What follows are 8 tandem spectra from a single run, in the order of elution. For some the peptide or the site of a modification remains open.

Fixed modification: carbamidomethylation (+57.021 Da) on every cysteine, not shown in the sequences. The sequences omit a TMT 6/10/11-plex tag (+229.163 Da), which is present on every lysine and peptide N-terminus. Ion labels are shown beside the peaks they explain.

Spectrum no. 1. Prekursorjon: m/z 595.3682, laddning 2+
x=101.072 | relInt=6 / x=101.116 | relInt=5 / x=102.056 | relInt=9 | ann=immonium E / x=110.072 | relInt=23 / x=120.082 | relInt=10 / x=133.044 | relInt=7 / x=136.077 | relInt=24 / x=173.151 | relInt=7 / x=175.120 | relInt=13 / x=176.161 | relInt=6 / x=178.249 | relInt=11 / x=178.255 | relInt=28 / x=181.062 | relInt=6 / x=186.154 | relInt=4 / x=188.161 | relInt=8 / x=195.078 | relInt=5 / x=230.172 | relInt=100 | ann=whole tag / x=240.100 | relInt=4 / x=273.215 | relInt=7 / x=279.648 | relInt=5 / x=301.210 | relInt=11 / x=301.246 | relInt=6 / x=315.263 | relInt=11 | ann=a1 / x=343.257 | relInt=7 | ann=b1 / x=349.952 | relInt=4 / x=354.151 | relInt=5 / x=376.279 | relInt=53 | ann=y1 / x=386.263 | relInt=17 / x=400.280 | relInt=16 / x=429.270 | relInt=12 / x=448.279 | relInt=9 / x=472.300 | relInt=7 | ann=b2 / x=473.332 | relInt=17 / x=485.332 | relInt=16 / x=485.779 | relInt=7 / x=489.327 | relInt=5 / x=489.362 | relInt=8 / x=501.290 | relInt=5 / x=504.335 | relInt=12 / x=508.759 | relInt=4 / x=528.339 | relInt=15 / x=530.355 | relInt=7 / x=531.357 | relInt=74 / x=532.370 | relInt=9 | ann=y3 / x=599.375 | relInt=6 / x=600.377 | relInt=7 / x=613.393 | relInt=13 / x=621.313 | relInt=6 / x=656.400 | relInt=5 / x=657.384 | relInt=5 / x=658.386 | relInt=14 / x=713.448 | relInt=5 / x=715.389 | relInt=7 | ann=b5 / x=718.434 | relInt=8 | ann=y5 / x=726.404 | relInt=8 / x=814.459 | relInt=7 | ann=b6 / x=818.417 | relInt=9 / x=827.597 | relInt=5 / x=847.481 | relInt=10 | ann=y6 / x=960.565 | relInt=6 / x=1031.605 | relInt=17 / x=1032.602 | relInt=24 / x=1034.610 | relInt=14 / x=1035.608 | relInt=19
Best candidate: LEGEGVK [uncertain, 50%]; something else [uncertain, 50%]

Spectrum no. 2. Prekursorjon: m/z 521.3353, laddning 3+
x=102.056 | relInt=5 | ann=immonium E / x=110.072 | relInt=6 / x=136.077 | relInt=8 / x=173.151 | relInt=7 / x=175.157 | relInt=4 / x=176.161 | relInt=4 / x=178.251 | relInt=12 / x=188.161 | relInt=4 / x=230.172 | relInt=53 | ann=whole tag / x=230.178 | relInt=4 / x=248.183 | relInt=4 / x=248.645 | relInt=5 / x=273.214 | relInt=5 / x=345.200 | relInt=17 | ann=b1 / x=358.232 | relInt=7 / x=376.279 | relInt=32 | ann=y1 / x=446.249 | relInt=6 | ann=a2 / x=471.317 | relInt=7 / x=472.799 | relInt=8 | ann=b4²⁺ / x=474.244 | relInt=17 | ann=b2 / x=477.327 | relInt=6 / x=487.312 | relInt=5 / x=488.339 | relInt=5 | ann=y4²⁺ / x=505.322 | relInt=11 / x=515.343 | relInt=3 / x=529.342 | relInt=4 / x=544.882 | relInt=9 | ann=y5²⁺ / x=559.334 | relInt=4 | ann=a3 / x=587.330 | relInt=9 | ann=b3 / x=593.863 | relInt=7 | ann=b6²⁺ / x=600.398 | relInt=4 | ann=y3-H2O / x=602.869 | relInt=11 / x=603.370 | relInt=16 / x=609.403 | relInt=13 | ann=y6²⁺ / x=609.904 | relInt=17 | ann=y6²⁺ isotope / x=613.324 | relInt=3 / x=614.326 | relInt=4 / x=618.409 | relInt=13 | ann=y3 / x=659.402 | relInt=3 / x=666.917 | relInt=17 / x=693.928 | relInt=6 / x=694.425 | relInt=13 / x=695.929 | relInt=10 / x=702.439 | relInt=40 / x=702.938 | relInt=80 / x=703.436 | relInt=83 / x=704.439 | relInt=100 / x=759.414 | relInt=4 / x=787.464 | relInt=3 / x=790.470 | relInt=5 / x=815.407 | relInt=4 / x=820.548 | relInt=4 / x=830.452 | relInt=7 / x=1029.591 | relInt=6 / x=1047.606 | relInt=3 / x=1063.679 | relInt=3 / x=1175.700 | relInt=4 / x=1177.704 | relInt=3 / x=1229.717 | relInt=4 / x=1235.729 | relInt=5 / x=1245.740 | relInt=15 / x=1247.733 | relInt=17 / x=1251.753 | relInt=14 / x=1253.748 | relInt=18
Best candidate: DEIKELK [outside chance, 35%]; DEIEKLK [outside chance, 10%]; something else [uncertain, 55%]
These differ by one swap of neighbours.

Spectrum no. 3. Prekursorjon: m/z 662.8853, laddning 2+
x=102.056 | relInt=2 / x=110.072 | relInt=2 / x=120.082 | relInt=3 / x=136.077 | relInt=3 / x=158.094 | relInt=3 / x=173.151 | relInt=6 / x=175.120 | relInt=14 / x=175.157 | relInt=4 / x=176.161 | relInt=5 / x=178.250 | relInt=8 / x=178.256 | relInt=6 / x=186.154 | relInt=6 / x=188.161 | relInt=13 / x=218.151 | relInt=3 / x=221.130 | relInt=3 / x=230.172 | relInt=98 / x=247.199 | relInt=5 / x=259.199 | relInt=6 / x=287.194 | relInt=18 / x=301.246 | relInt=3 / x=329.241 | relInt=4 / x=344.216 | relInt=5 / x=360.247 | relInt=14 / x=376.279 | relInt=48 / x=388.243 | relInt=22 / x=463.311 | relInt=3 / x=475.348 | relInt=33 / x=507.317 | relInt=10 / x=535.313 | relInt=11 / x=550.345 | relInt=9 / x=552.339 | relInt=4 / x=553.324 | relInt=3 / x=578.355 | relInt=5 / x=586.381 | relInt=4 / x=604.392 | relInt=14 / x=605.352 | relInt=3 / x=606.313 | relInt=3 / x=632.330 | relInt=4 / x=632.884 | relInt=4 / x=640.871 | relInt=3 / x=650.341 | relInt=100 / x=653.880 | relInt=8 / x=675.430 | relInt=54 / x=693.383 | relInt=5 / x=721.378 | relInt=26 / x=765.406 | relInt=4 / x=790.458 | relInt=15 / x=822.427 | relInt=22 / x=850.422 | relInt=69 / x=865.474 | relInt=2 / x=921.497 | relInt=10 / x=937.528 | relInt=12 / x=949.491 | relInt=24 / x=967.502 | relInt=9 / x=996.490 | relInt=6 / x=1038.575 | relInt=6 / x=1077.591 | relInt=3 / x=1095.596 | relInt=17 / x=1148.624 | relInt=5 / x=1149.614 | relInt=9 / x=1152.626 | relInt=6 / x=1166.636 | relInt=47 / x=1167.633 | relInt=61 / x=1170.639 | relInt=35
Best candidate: none found

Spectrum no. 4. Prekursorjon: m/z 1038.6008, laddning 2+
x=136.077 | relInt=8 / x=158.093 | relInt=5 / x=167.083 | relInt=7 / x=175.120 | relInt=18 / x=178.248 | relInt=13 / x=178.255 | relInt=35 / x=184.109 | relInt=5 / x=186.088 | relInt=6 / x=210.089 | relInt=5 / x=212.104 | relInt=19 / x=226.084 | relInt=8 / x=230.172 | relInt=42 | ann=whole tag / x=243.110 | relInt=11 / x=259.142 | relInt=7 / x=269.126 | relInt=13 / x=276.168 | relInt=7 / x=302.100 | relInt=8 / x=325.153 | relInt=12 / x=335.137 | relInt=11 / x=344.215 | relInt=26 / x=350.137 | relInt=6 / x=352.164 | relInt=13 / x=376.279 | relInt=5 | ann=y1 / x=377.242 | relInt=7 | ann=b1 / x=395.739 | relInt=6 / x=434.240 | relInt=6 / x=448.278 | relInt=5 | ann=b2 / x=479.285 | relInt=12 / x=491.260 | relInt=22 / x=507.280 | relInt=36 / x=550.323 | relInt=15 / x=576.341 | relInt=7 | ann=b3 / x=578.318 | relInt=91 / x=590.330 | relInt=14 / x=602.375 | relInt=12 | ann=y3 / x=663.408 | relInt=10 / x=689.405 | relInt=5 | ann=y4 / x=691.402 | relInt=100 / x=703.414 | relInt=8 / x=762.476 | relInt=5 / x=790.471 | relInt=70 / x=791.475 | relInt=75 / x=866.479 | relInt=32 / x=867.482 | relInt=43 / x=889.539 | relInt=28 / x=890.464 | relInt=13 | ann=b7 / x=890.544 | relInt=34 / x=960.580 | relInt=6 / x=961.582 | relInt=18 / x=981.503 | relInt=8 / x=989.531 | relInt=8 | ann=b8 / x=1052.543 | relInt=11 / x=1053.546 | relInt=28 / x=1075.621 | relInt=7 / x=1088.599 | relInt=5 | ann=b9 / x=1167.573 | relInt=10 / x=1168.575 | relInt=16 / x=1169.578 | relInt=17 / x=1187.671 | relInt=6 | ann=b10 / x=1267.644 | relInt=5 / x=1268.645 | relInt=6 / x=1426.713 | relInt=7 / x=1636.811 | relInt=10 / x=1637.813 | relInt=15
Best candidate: FAQAGADVVVISSPEK [probable, 90%]
Formula: C88[13C]8H156N20[15N]2O28
From protein: Molybdopterin-guanine dinucleotide biosynthesis protein B (Dhaf_4097, B8FTL4)
Location: 56-71

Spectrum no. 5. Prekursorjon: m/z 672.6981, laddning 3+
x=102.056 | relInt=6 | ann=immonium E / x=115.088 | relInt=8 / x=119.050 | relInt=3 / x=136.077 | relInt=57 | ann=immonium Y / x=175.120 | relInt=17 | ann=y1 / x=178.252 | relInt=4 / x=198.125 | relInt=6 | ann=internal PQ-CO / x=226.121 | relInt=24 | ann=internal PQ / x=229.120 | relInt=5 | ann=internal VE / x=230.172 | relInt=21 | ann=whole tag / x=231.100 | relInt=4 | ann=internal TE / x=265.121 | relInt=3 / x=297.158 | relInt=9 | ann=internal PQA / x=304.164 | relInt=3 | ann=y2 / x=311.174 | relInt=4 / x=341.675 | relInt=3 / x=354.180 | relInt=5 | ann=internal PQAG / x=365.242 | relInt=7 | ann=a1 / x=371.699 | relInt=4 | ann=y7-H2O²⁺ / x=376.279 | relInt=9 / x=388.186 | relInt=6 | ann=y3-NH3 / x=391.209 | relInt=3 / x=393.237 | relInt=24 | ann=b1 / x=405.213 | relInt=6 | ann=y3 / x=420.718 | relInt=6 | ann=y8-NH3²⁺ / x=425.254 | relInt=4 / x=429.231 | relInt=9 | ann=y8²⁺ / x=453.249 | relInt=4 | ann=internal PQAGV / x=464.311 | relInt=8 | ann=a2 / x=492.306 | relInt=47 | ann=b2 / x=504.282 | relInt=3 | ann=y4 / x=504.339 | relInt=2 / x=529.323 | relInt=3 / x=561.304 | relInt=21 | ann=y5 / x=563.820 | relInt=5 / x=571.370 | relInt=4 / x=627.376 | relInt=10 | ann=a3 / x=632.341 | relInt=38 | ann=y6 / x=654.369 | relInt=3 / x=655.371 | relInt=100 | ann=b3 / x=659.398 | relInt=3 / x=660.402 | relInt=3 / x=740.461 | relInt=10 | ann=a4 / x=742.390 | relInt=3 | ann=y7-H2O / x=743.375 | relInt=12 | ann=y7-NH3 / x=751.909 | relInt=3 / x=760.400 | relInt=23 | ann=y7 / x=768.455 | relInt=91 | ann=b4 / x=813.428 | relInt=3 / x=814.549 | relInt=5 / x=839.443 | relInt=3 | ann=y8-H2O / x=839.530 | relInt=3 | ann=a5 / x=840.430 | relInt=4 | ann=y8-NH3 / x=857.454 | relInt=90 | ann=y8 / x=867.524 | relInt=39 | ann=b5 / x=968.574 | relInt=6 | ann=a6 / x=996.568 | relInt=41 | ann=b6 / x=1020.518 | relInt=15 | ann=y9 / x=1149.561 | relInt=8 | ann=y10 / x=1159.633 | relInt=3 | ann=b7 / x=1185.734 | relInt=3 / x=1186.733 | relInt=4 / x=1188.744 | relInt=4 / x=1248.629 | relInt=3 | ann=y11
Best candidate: YVYIVEYPQAGVTER [secure, 99%]
Formula: C91[13C]4H143N20[15N]O27
From protein: Uncharacterized protein (Dhaf_0649, B8FVS8)
Location: 105-119

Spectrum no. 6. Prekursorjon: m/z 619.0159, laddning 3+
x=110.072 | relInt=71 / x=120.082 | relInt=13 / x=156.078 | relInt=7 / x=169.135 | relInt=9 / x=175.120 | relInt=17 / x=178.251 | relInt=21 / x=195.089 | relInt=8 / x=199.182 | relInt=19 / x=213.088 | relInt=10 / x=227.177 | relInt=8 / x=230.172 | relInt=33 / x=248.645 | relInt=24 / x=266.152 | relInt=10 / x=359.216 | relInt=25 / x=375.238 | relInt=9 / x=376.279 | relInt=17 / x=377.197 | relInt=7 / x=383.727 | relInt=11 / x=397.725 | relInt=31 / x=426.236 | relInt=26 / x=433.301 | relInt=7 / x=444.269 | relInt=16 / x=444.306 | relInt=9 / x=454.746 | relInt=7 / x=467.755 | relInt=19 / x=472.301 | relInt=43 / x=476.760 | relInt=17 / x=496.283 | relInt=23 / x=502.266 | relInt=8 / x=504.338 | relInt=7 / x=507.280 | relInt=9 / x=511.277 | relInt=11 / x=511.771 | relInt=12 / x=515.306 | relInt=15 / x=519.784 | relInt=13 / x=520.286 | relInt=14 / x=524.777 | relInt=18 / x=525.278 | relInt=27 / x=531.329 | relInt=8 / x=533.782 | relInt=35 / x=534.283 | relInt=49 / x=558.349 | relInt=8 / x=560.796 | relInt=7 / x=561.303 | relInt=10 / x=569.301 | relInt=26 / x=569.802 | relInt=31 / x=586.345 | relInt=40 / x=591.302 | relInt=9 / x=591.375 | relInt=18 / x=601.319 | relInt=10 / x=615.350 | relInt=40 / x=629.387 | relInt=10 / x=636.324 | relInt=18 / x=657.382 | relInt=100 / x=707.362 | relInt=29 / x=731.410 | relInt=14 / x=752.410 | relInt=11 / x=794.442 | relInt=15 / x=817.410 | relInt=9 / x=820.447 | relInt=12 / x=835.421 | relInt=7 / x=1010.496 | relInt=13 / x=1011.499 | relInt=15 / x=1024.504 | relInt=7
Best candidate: no reliable match

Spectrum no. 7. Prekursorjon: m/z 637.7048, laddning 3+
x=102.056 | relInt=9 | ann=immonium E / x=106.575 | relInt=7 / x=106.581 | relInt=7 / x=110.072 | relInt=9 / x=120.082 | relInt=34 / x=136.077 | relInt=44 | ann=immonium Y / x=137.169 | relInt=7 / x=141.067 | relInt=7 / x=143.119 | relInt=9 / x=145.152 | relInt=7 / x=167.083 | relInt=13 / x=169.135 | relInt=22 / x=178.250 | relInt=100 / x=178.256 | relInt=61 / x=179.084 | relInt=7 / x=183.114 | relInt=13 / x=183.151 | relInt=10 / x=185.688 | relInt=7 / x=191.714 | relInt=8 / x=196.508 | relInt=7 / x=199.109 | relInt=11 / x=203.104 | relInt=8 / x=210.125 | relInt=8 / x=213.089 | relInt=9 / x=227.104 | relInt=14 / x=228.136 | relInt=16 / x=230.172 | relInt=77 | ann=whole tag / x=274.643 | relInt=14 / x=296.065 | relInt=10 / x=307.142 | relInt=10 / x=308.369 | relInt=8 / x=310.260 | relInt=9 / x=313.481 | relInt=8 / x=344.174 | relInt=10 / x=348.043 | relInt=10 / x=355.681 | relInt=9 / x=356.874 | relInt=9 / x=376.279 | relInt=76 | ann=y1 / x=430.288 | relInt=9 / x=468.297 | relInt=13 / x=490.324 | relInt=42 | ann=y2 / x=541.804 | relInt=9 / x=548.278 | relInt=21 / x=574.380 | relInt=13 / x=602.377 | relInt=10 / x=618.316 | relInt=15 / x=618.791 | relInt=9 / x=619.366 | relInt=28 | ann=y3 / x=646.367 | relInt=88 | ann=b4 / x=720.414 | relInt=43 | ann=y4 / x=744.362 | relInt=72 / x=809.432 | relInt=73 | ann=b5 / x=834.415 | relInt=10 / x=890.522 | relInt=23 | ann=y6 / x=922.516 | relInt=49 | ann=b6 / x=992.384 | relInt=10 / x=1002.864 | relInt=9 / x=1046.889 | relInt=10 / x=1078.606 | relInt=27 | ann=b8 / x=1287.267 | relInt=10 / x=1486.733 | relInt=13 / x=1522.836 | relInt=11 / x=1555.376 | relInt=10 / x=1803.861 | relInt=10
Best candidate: TSIDYLVGLTENK [secure, 99%]
Formula: C80[13C]8H145N17[15N]2O27
From protein: Transcriptional regulator, XRE family (Dhaf_0513, B8FUT4)
Location: 54-66

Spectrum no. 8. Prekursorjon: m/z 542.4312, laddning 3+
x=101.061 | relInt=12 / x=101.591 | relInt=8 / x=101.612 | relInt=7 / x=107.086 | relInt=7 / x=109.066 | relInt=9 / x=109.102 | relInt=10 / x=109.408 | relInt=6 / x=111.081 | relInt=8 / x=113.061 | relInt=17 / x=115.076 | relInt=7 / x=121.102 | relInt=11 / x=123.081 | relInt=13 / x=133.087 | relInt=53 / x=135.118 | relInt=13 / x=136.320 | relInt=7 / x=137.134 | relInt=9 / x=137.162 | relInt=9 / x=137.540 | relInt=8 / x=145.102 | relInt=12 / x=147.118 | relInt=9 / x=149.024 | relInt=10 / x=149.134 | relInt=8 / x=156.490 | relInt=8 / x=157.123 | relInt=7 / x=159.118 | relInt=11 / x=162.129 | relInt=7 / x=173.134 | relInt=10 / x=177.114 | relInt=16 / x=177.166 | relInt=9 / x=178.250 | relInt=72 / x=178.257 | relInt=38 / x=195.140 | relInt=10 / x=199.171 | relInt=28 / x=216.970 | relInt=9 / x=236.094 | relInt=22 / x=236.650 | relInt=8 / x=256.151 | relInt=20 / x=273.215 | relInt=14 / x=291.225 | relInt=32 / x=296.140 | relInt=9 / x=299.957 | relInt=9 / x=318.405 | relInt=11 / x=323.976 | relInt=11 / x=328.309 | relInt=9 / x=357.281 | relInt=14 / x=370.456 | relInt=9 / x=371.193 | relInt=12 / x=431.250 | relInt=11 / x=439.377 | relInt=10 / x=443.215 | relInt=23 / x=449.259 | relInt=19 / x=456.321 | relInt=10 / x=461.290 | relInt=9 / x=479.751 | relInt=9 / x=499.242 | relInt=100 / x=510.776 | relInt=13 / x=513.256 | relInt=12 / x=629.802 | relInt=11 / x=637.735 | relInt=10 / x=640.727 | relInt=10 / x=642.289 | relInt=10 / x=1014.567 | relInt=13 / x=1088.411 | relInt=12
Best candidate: unassigned

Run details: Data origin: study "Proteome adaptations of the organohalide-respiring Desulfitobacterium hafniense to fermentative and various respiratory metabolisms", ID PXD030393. This one is from Desulfitobacterium hafniense DCB-2. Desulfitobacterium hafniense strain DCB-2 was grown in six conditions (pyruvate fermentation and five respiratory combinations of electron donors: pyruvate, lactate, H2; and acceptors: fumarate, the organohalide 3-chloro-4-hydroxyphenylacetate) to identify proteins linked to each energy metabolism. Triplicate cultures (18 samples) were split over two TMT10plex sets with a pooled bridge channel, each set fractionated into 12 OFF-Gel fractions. Conditions of this sample: strain: DCB-2; material: cells; extract: OFF-Gel peptide fraction; fraction: 02. Proteolysis was carried out with trypsin. Fragment spectra were generated by HCD and measured on Orbitrap Fusion Lumos.